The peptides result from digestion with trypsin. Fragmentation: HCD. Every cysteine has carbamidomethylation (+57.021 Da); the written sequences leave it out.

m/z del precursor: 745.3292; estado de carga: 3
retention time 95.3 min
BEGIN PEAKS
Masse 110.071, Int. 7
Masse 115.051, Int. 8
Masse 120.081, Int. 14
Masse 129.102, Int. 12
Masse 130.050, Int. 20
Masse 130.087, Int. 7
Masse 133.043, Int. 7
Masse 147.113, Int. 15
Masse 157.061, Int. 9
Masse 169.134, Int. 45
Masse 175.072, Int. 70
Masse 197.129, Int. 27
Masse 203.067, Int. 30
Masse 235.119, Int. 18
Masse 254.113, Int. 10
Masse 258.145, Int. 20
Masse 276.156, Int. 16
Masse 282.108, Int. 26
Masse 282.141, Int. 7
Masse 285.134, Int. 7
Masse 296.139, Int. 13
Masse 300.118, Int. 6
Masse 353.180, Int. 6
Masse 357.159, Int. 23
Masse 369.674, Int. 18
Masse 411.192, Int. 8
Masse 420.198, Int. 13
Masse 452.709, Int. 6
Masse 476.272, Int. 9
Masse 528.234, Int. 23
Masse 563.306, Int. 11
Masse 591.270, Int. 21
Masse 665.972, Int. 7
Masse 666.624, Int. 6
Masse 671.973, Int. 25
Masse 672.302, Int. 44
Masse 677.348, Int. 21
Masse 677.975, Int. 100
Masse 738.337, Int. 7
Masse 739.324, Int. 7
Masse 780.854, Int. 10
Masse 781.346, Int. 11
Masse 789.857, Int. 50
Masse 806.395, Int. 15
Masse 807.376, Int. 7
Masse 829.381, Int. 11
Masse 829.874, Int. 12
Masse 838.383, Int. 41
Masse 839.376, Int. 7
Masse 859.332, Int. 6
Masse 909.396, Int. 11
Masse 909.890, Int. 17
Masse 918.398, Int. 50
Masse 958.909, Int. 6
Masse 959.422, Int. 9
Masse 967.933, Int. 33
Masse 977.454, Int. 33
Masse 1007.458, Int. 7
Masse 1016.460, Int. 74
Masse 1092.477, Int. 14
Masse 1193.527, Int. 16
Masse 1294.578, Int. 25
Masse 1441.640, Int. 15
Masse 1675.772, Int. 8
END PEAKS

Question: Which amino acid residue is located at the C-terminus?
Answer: Lysine (K).

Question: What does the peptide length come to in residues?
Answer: Its length is 20 residues.

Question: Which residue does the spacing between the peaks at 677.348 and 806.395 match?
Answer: Observed difference: 129.047. Matching residue: glutamate (E). Residue mass: 129.043.

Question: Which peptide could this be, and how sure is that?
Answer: DSPVCPHFTTN[Deamidated]GNENSSIEK (prob. 99%)

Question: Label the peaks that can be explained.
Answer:
677.975 → y18+++
1016.460 → y18++
175.072 → a2
789.857 → y14++
918.398 → y16++
169.134 → internal PV-CO
838.383 → y15++
977.454 → y9
967.933 → y17++
203.067 → b2
197.129 → internal PV
282.108 → b3-H2O
1294.578 → y12
357.159 → internal PVC
591.270 → internal PVCPH
677.348 → y6
258.145 → y2-H2O
235.119 → internal PH
909.890 → y16-NH3++
276.156 → y2
1193.527 → y11
1441.640 → y13
806.395 → y7
147.113 → y1
1092.477 → y10
120.081 → imm F
129.102 → y1-H2O
829.874 → y15-NH3++
781.346 → y14-NH3++
563.306 → y5
909.396 → y16-H2O++
829.381 → y15-H2O++
780.854 → y14-H2O++
476.272 → y4
959.422 → y17-NH3++
1675.772 → y15
738.337 → internal PVCPHF
1007.458 → y18-H2O++
130.087 → y1-NH3
285.134 → internal HF
110.071 → imm H
133.043 → imm C(cam)
739.324 → p-H2O+++
300.118 → b3